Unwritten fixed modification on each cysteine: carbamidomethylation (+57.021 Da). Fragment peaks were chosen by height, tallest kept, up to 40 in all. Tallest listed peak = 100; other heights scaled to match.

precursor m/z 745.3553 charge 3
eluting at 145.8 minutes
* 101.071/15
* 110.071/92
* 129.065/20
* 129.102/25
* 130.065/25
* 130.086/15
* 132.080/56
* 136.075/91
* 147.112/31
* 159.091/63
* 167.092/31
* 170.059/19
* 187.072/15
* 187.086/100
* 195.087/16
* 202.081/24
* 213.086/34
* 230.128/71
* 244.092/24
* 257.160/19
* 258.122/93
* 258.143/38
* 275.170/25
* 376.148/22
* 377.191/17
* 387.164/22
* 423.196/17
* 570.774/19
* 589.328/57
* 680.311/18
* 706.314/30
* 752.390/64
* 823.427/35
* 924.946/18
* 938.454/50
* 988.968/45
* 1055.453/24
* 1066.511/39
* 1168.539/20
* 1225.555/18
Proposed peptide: AWEVGHPDYLGADAYSNIQK
Confidence: high
Mods: none; Formula: C101H144N26O32; Calculated mass: 2233.0440 Da; Protein match: glycogenin glucosyltransferase (Bm4461, A0A7I4KJ26); Location: 386-405; Species: Brugia malayi; Neutral mass: 2233.044 Da
Peak identities: 147.112 -> y1; 275.170 -> y2; 589.328 -> y5; 752.390 -> y6; 823.427 -> y7; 938.454 -> y8; 1066.511 -> y10; 988.968 -> y18++; 258.122 -> b2; 387.164 -> b3; 680.311 -> b6; 1055.453 -> b9; 1168.539 -> b10; 1225.555 -> b11; 706.314 -> b13++; 129.102 -> y1-H2O; 130.086 -> y1-NH3; 257.160 -> y2-H2O; 258.143 -> y2-NH3; 230.128 -> a2; 129.065 -> internal GA; 167.092 -> internal GH-CO; 187.072 -> internal AD; 195.087 -> internal GH; 202.081 -> internal SN; 213.086 -> internal PD; 244.092 -> internal GAD; 376.148 -> internal PDY; 423.196 -> internal EVGH; 101.071 -> Q immonium; 110.071 -> H immonium; 136.075 -> Y immonium; 159.091 -> W immonium

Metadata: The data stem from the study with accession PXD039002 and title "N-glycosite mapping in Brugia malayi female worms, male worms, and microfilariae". Sample organism: Brugia malayi. The sample: material: whole worms; time: adult male; treatment: PNGase F deglycosylation in 18O water; extract: total tryptic peptides (no enrichment). Proteolysis: trypsin. Acquisition instrument: Q Exactive.